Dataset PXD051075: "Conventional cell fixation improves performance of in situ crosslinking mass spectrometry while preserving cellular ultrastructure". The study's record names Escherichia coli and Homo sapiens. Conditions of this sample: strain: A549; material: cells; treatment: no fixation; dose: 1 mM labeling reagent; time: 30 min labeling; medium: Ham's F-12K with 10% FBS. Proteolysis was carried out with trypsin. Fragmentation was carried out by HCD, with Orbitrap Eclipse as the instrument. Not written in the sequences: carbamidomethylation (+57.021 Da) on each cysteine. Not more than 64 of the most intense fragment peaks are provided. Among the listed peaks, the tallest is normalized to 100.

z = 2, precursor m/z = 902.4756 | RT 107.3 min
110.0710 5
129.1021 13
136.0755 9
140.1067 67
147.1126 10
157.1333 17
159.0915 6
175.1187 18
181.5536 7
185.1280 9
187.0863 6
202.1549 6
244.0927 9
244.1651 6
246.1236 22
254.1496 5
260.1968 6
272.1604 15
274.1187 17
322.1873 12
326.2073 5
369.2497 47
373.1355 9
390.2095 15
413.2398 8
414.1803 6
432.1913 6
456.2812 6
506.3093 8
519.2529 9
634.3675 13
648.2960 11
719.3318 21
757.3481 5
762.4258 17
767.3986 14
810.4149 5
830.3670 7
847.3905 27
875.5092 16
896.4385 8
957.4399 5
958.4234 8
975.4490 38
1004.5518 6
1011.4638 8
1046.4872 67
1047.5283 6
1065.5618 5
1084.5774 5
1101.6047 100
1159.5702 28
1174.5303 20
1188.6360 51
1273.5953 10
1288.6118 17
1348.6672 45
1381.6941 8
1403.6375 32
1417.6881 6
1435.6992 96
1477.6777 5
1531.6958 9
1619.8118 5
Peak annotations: [(175.1187, "y_1 +R"), (322.1873, "y_2 +F"), (506.3093, "y_3 +K(+56.03)"), (634.3675, "y_4 +Q"), (762.4258, "y_5 +Q"), (875.5092, "y_6 +L"), (1004.5518, "y_7 +E"), (1101.6047, "y_8 +P"), (1188.6360, "y_9 +S"), (1348.6672, "y_10 +C"), (1435.6992, "y_11 +S"), (1619.8118, "y_12 +K(+56.03)"), (810.4149, "y_12(2+)"), (185.1280, "b_2 +AL"), (369.2497, "b_3 +K(+56.03)"), (456.2812, "b_4 +S"), (1084.5774, "y_8-NH3"), (1417.6881, "y_11-H2O"), (157.1333, "a_2"), (244.1651, "int(K(+56.03)S-CO)"), (254.1496, "int(K(+56.03)S-H2O)"), (272.1604, "int(K(+56.03)S)"), (414.1803, "int(K(+56.03)SC-H2O)"), (432.1913, "int(K(+56.03)SC)")]
Top candidate: ALK(+56.03)SCSPELQQK(+56.03)FR 90%
Molecular formula: C79H130N22O24S | Calculated monoisotopic mass: 1802.9349 Da | Backbone bonds with an ion: 12 of 13 | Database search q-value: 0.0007 | Organism: Homo sapiens | Measured neutral mass: 1802.937 Da